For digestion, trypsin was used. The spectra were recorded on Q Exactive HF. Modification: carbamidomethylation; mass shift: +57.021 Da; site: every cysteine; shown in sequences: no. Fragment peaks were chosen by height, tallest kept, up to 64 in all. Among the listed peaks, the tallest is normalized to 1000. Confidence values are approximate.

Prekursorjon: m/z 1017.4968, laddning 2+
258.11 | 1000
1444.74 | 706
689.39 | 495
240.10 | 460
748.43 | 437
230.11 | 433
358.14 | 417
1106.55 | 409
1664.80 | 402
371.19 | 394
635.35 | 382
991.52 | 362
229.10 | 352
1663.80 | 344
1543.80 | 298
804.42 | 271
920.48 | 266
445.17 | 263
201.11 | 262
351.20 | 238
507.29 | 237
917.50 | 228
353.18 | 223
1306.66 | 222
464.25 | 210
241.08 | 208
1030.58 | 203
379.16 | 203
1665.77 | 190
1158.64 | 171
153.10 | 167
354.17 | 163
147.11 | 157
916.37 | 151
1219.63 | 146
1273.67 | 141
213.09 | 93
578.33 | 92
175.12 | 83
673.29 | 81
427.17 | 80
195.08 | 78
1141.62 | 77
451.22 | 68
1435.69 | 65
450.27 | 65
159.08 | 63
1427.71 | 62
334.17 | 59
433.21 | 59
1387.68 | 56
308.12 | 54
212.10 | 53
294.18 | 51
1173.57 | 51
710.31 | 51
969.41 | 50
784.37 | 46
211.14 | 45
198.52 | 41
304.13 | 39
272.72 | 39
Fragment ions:
y1	147.11
y2	294.18
y3	351.20
y4	450.27
y5	507.29
y6	578.33
y7	635.35
y8	748.43
y10	920.48
y11	991.52
y12	1106.55
y13	1219.63
y14	1306.66
y15	1435.69
y17	1663.80
b2	258.11
b3	371.19
y3-NH3	334.17
b2-H2O	240.10
b2-NH3	241.08
b3-H2O	353.18
b3-NH3	354.17
b4-NH3	451.22
b6-H2O	710.31
b17-H2O	1665.77
a2	230.11
int. PM-CO	201.11
int. IP	211.14
int. PM	229.10
int. PME	358.14
int. PMES	445.17
int. PMESID	673.29
y17+i	1664.80
Best match: QEIPMESIDAGDIGAGVGFK - confident
Elemental formula: C88H140N22O31S; Explained intensity: 67%; Backbone bonds with an ion: 16 of 19; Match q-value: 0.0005; Residues whose order the peaks leave open: Q1-E2, P4-M5, G11-D12